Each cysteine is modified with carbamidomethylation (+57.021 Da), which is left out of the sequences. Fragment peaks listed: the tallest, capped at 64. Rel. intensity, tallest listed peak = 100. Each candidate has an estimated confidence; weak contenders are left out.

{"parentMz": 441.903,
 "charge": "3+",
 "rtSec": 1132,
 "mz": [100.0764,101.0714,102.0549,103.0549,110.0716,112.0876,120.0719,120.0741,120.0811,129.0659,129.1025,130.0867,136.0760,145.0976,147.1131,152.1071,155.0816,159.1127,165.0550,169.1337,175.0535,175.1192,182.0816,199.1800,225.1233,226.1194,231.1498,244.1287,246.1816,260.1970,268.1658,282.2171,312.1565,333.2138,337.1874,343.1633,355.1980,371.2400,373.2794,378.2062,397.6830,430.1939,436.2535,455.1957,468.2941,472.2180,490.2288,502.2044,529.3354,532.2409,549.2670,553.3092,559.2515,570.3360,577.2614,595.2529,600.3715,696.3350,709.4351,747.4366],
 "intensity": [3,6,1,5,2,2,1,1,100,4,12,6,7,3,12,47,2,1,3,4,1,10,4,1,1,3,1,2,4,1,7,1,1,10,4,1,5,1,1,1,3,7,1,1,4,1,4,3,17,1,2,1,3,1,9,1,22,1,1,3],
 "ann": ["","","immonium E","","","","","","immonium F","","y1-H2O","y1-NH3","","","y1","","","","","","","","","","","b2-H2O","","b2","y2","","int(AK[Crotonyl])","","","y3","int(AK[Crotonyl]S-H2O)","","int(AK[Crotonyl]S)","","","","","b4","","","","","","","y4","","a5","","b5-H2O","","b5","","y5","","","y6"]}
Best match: DKGEFFAK[Crotonyl]SVK 99%
Mods: crotonylation on K8 | Observed mass: 1322.687 Da

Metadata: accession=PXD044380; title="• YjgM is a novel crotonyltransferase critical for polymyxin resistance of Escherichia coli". Source organism: Escherichia coli. Sample details: material: whole-cell protein; genotype: wild type; extract: crotonyl-lysine peptide enrichment. The protease used was trypsin. The measurements used Q Exactive as the mass spectrometer and HCD for fragmentation.